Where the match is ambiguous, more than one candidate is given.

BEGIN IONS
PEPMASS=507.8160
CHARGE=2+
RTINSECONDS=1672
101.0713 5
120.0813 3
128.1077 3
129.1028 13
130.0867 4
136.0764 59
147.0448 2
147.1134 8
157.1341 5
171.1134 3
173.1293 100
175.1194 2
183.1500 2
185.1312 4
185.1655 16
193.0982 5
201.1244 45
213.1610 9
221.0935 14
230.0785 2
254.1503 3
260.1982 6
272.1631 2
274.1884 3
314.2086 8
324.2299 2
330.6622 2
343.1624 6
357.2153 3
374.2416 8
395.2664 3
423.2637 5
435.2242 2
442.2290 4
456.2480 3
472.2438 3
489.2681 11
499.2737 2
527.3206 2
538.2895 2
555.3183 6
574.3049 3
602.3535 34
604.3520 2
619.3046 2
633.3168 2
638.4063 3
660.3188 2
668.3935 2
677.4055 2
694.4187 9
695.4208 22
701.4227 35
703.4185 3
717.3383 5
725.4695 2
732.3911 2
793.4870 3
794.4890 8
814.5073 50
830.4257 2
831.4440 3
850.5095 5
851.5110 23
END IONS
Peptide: TVIVLDNLK [99%]
Modifications: none
Formula: C46H83N11O14
Error: +5.3 ppm
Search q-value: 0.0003
Source protein: 3-beta hydroxysteroid dehydrogenase (C3Y92_03595, A0A4P6HIW9)
Residues: 29-37
Observed mass: 1013.617 Da
Residues whose order the peaks leave open: T1-V2
Fragment annotation: 147.1134 -> y1+; 260.1982 -> y2+; 374.2416 -> y3+; 489.2681 -> y4+; 602.3535 -> y5+; 701.4227 -> y6+; 814.5073 -> y7+; 201.1244 -> b2+; 314.2086 -> b3+; 129.1028 -> y1-H2O+; 130.0867 -> y1-NH3+; 357.2153 -> y3-NH3+; 472.2438 -> y4-NH3+; 395.2664 -> b4-H2O+; 850.5095 -> b8-H2O+; 173.1293 -> a2+; 185.1655 -> internal VI-CO; 213.1610 -> internal VI; 230.0785 -> internal DN; 343.1624 -> internal LDN; 442.2290 -> internal VLDN; 456.2480 -> internal LDNL

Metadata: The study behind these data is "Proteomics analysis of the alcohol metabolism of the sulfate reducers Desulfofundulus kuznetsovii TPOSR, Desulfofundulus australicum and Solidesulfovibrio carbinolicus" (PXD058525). Label-free proteomics of sulfate-reducing bacteria grown on different alcohols as electron donors, with lactate as a non-alcohol control, to identify the alcohol dehydrogenases and aldehyde oxidoreductases used. Desulfofundulus kuznetsovii TPOSR was grown on methanol, ethanol, propanediols, butanol, pentanol and heptanol, with and without cobalt and vitamin B12. Desulfofundulus australicum and Solidesulfovibrio carbinolicus were grown on methanol, ethanol and lactate, in biological triplicates. Conditions of this sample: material: cells; genotype: wild type; treatment: electron donor: methanol; dose: 20 mM; medium: sulfate basal medium with cobalt and vitamin B12; time: mid-exponential phase. The digestion used trypsin. Acquisition: HCD on Orbitrap Exploris 480.